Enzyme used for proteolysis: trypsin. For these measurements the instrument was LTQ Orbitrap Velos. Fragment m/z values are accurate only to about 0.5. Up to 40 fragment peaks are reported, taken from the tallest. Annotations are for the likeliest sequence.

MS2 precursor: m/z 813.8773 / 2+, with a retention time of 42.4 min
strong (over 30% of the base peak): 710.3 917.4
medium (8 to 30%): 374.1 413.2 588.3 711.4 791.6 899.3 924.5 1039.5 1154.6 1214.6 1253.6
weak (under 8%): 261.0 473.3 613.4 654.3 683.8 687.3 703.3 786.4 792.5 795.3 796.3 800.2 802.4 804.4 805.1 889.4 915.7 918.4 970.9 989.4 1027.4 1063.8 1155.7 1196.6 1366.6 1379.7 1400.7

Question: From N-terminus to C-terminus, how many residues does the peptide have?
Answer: Length: 14 residues.

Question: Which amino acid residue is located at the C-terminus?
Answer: That is histidine (H).

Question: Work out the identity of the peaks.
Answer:
| m/z | ion |
|---|---|
| 413.2 | y3 |
| 613.4 | y5 |
| 710.3 | y6 |
| 924.5 | y8 |
| 1039.5 | y9 |
| 1154.6 | y10 |
| 1253.6 | y11 |
| 1366.6 | y12 |
| 683.8 | y12++ |
| 261.0 | b2 |
| 374.1 | b3 |
| 473.3 | b4 |
| 588.3 | b5 |
| 703.3 | b6 |
| 917.4 | b8 |
| 1214.6 | b11 |
| 1400.7 | b12 |
| 800.2 | b7-H2O |
| 899.3 | b8-H2O |
| 1196.6 | b11-H2O |
| 889.4 | a8 |
| 805.1 | parent-H2O++ |
| 711.4 | y6 M+1 |
| 918.4 | b8 M+1 |
| 1155.7 | y10 M+1 |

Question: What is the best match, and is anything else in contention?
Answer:
1) MEIVDDDVPSLWAH (prob. 0.99)

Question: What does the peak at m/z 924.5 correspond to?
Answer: The ion y8 gives the peak at m/z 924.5; it corresponds to the last 8 residues (DVPSLWAH), charge 1+.

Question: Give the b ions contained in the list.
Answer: b2, b3, b4, b5, b6, b8, b11 and b12.

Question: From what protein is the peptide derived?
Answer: Beta-crystallin B3 (Crybb3, P02524), residues 129 to 142.